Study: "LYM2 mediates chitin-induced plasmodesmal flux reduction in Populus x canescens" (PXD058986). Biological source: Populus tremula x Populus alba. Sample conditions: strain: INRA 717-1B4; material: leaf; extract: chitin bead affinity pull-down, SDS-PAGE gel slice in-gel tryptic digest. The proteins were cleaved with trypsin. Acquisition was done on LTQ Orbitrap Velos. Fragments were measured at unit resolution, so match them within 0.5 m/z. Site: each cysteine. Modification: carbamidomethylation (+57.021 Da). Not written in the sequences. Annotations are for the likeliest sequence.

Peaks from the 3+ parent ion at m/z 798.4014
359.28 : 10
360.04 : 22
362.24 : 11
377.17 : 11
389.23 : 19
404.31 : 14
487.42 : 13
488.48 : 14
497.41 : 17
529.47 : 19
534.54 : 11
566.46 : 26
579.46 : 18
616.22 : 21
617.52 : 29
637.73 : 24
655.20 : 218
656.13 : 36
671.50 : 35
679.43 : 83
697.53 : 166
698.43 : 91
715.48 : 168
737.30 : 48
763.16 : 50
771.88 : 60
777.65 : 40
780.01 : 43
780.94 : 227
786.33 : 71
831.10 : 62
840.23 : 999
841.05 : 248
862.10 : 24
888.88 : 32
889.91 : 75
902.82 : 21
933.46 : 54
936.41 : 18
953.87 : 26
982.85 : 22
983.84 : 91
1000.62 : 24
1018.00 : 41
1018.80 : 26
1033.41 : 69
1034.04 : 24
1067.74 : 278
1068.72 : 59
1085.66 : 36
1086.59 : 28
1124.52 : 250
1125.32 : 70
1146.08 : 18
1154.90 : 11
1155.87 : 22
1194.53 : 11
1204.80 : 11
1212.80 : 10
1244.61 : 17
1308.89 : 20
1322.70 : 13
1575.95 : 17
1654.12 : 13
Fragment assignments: 616.22 b7, 655.20 y11++, 671.50 y6, 697.53 b8-H2O, 698.43 b8-H2O iso1, 715.48 b8, 831.10 y15-H2O++, 840.23 y15++, 862.10 b17++, 953.87 b19++, 983.84 y18++, 1018.00 b20++, 1033.41 y19++, 1067.74 b21++, 1085.66 b12, 1086.59 b12 iso1, 1124.52 b22++
Putative peptide: GTGIVTSVPSDAPDDYM(+15.99)ALQVLK (0.90)
Molecular formula: C104H169N25O37S
Error: -0.3 ppm
Intensity explained: 60%
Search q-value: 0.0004
Measured neutral mass: 2392.182 Da